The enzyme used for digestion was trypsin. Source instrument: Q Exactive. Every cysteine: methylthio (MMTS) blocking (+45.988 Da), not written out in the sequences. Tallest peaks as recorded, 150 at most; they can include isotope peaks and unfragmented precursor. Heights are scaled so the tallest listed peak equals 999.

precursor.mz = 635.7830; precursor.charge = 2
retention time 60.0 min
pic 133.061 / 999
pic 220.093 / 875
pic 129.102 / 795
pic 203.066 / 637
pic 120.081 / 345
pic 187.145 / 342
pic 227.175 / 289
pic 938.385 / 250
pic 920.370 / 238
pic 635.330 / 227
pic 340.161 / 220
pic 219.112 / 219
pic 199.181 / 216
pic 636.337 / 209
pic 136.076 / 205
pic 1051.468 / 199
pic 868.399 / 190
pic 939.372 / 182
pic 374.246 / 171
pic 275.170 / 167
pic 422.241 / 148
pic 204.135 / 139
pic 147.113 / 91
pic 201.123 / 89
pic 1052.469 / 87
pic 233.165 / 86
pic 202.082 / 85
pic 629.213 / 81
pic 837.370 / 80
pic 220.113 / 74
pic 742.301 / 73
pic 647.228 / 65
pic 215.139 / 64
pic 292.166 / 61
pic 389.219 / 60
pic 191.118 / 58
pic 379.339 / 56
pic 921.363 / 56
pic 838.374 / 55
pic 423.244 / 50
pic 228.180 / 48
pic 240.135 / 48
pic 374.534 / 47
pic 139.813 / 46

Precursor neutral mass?
Take the m/z, subtract 1.00728, multiply what remains by 2, and you get 1269.551 Da.

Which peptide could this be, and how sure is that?
KYPNQCGTISN
Confidence: firm
Other candidates: none close

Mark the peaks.
133.061 is y1; 220.093 is y2; 292.166 is b2; 389.219 is b3; 938.385 is b8; 1051.468 is b9; 202.082 is y2-H2O; 203.066 is y2-NH3; 920.370 is b8-H2O; 187.145 is internal TI-CO; 201.123 is internal IS; 215.139 is internal TI; 340.161 is internal PNQ; 647.228 is internal PNQCGT; 136.076 is Imm-Y; 1052.469 is b9 13C